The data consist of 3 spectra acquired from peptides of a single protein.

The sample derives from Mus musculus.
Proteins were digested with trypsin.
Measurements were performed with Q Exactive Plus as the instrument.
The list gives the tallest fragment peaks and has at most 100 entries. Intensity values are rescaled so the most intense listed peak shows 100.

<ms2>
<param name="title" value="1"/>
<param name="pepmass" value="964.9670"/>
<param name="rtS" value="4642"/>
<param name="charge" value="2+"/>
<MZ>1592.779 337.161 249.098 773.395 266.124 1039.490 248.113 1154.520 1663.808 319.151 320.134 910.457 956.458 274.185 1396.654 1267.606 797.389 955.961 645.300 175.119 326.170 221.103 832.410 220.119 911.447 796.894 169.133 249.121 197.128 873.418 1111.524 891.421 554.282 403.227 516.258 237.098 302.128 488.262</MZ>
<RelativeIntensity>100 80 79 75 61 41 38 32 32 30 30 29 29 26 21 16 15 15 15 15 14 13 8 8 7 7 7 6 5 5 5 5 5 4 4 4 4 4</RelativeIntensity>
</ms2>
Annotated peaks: 175.119 [y1] | 274.185 [y2] | 403.227 [y3] | 773.395 [y6] | 910.457 [y7] | 1039.490 [y8] | 1154.520 [y9] | 1267.606 [y10] | 1396.654 [y11] | 1592.779 [y13] | 796.894 [y13(2+)] | 1663.808 [y14] | 832.410 [y14(2+)] | 266.124 [b2] | 337.161 [b3] | 248.113 [b2-H2O] | 249.098 [b2-NH3] | 319.151 [b3-H2O] | 320.134 [b3-NH3] | 516.258 [b5-NH3] | 645.300 [b6-NH3] | 873.418 [b8-NH3] | 955.961 [p-H2O(2+)] | 956.458 [p-NH3(2+)] | 169.133 [PV-CO internal] | 197.128 [PV internal] | 326.170 [PVE internal] | 554.282 [PVEID internal]
Assignment: QHAPVEIDEHPC[+57.0215]IEVR
Chance of being right: 0.99

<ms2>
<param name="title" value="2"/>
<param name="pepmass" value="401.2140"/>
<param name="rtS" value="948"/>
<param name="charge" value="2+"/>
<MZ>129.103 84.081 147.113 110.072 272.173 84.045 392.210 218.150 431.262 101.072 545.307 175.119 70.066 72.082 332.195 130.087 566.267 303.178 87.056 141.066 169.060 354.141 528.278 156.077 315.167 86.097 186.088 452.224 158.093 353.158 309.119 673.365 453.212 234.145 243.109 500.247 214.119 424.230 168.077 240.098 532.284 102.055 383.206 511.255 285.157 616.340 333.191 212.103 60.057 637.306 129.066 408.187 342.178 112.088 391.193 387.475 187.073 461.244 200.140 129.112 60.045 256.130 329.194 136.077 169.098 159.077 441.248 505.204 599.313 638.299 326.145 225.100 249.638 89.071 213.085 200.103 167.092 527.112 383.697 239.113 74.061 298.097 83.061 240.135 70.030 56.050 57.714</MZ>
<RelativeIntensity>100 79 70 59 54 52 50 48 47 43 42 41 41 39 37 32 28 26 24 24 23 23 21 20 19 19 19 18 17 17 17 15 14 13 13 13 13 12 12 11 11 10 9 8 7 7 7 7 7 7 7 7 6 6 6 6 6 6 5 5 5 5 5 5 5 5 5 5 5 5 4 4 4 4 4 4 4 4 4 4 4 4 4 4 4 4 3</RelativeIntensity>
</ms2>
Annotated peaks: 147.113 [y1] | 218.150 [y2] | 332.195 [y3] | 431.262 [y4] | 545.307 [y5] | 616.340 [y6] | 673.365 [y7] | 186.088 [b2] | 129.103 [y1-H2O] | 130.087 [y1-NH3] | 200.140 [y2-H2O] | 315.167 [y3-NH3] | 528.278 [y5-NH3] | 599.313 [y6-NH3] | 168.077 [b2-H2O] | 169.060 [b2-NH3] | 239.113 [b3-H2O] | 240.098 [b3-NH3] | 353.158 [b4-H2O] | 354.141 [b4-NH3] | 452.224 [b5-H2O] | 453.212 [b5-NH3] | 566.267 [b6-H2O] | 637.306 [b7-H2O] | 101.072 [a1] | 158.093 [a2] | 392.210 [p-H2O(2+)] | 129.066 [GA internal] | 214.119 [NV internal] | 243.109 [GAN internal] | 285.157 [ANV internal] | 342.178 [GANV internal] | 72.082 [immonium V] | 84.045 [immonium Q-NH3] | 84.081 [immonium K-NH3] | 87.056 [immonium N]
Assignment: QGANVNAK
Chance of being right: 0.99

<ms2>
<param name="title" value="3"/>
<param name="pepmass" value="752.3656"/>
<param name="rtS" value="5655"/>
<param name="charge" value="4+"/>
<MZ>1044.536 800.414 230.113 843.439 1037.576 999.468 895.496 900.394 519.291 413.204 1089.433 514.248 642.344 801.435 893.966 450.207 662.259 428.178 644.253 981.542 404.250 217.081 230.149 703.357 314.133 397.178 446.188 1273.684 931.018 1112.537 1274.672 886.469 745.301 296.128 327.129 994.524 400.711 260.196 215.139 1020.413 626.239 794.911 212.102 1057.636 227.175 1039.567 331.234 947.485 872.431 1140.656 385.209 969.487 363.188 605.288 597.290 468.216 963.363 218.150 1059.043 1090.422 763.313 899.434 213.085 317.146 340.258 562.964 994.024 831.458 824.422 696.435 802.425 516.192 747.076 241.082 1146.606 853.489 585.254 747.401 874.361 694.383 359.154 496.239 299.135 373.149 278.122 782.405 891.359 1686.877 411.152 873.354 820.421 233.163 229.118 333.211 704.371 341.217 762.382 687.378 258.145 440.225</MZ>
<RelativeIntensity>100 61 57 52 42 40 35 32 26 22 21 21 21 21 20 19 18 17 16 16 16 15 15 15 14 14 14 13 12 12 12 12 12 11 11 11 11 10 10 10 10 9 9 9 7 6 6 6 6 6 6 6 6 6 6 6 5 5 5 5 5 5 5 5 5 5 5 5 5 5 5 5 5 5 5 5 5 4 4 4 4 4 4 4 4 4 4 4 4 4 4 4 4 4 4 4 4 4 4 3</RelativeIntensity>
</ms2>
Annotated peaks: 333.211 [y3] | 404.250 [y4] | 703.357 [y7] | 800.414 [y8] | 400.711 [y8(2+)] | 947.485 [y9] | 1044.536 [y10] | 1273.684 [y12] | 794.911 [y15(2+)] | 843.439 [y16(2+)] | 893.966 [y17(2+)] | 994.024 [y19(2+)] | 782.405 [y22(3+)] | 230.113 [b2] | 317.146 [b3] | 446.188 [b4] | 662.259 [b6] | 763.313 [b7] | 1020.413 [b9] | 212.102 [b2-H2O] | 213.085 [b2-NH3] | 299.135 [b3-H2O] | 428.178 [b4-H2O] | 516.192 [b5-NH3] | 644.253 [b6-H2O] | 745.301 [b7-H2O] | 873.354 [b8-H2O] | 1089.433 [b10-H2O] | 1090.422 [b10-NH3] | 215.139 [LT internal] | 217.081 [SE internal] | 229.118 [EV internal] | 230.149 [TK internal] | 258.145 [ASV internal] | 314.133 [PSE internal] | 359.154 [ETQ internal] | 413.204 [PSEV internal] | 514.248 [PSEVT internal] | 642.344 [PSEVTK internal] | 874.361 [b8-H2O iso1] | 994.524 [y19(2+) iso1]
Assignment: TQSESETQESLTPSEVTKPFPPSDASVK
Chance of being right: 0.99

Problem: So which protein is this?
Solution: Ankyrin-2 (Ank2, Q8C8R3).